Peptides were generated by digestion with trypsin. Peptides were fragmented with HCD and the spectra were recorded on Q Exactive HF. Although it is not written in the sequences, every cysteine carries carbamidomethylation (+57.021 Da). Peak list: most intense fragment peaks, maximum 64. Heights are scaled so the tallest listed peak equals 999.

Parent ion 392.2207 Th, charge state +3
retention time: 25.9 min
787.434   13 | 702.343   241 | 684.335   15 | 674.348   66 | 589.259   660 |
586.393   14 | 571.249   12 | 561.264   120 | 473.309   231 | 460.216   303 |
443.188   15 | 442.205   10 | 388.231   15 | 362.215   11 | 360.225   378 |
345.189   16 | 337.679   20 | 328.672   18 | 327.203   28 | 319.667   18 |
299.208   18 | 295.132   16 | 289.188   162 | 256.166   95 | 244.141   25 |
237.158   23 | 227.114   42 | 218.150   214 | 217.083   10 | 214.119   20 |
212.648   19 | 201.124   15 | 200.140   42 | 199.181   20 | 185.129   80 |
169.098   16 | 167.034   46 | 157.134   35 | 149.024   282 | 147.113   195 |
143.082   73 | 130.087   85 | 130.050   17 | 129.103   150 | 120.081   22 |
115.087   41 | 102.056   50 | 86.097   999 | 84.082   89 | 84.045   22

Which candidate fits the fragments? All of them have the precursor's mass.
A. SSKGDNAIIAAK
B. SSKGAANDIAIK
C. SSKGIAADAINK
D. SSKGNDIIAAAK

Selected: D, SSKGNDIIAAAK. Matched b and y ions stand at 6 for A, 1 for B, 1 for C and 10 for D.

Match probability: 0.99
Annotated peaks:
ion	m/z
imm. K-NH3	84.08
imm. L/I	86.10
y1-H2O	129.10
y1-NH3	130.09
b3-H2O++	143.08
y1	147.11
IA-CO internal	157.13
IA internal	185.13
y2-H2O	200.14
y2-NH3	201.12
AAA internal	214.12
y2	218.15
y5++	237.16
IAA internal	256.17
y3	289.19
b6++	295.13
IAAA internal	327.20
y4	360.23
y5	473.31
a6	561.26
b6-H2O	571.25
y6	586.39
b6	589.26
a7	674.35
b7-H2O	684.34
b7	702.34